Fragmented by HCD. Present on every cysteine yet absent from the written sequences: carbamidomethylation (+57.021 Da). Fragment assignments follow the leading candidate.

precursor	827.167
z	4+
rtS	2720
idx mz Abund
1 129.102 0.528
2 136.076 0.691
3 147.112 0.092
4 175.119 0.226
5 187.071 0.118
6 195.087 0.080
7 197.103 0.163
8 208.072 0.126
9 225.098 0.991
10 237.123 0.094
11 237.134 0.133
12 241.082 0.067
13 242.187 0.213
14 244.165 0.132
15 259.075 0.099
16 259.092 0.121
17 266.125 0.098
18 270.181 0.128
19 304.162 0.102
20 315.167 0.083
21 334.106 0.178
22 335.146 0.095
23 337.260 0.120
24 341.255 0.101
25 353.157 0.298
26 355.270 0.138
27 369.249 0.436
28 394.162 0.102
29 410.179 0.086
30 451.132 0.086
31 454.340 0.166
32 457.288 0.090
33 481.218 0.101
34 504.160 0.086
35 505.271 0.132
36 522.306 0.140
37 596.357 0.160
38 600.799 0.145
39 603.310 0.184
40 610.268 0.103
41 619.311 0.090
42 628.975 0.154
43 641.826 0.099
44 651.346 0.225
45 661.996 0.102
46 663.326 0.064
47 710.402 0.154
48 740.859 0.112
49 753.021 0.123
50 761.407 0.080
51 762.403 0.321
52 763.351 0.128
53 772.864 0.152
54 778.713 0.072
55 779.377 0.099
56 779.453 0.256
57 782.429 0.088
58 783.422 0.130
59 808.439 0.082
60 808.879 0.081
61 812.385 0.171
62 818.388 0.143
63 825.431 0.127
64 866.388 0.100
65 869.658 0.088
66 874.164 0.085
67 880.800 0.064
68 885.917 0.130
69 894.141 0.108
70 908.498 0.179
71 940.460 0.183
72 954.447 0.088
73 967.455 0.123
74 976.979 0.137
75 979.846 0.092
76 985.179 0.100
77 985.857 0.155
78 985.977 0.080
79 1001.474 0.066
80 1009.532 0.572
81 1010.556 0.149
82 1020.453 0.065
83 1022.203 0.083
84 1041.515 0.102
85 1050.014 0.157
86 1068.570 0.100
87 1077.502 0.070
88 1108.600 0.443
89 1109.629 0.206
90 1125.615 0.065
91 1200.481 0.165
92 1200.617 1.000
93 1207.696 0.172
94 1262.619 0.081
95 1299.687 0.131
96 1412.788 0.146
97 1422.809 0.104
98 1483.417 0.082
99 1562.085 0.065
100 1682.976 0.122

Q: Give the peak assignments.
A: 175.12 (y1 +R); 522.31 (y4 +FLS); 651.35 (y5 +E); 779.45 (y6 +K); 908.50 (y7 +E); 1009.53 (y8 +T); 505.27 (y8^2); 1108.60 (y9 +V); 1207.70 (y10 +V); 985.18 (y25^3); 225.10 (b2 +SH); 353.16 (b3 +Q); 410.18 (b4 +G); 481.22 (b5 +A); 610.27 (b6 +E); 866.39 (b8 +QQ); 812.39 (b14^2); 885.92 (b15^2 +F); 985.98 (b17^2 +IS); 1050.01 (b18^2 +Q); 762.40 (y6-NH3); 335.15 (b3-H2O); 976.98 (b17-H2O^2); 197.10 (a2); 315.17 (int(SQV))

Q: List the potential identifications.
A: SHQGAEQQQQQHHVFISQVVTEKEFLSR
ID confidence: 99%

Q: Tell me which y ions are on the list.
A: y1, y4, y5, y6, y7, y8, y9, y10 and y25.